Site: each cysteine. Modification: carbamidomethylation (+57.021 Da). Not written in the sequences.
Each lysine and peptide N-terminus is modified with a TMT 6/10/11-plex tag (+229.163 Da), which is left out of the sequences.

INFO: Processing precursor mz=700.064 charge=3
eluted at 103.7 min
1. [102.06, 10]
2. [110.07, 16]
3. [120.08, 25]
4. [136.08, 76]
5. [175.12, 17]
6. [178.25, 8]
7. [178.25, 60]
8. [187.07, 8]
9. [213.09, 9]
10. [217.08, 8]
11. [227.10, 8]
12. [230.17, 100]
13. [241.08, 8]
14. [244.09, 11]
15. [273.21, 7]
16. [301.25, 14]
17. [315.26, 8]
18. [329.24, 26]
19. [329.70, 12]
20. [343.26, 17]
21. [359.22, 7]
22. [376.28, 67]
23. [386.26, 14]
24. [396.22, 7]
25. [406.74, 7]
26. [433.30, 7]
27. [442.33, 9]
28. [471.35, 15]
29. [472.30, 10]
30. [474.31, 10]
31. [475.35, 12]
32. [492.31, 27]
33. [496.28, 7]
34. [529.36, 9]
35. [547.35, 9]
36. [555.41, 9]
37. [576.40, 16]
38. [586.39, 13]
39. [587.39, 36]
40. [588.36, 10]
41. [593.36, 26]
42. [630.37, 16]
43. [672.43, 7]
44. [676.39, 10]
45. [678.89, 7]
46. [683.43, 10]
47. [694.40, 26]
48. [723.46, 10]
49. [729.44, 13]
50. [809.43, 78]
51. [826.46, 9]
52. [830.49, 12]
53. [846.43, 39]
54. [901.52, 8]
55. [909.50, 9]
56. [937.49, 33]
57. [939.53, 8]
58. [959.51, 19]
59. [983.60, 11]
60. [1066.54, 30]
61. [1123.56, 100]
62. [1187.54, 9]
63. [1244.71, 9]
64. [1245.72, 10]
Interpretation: VTDWDLIVVDEAHK (confidence 90%)
PTMs: only the fixed ones; Monoisotopic mass: 2097.1512 Da; Explained intensity: 24%; Bond coverage: 4 of 13; Protein: Helicase domain protein (Dhaf_0637, B8FV56); Protein positions: 221-234; Protein's organism: Desulfitobacterium hafniense; Precursor neutral mass: 2097.170 Da
Peak assignments: imm E = 102.06; imm H = 110.07; tag ion = 230.17; a1 = 301.25; b1 = 329.24; y1 = 376.28; b5 = 846.43; y6-18 = 909.50; b6 = 959.51

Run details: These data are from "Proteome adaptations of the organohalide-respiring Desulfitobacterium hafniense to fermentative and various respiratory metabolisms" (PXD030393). Species sampled: Desulfitobacterium hafniense DCB-2. Conditions of this sample: strain: DCB-2; material: cells; extract: OFF-Gel peptide fraction; fraction: 01. The proteins had been digested by trypsin. Spectra were recorded on Orbitrap Fusion Lumos using HCD fragmentation.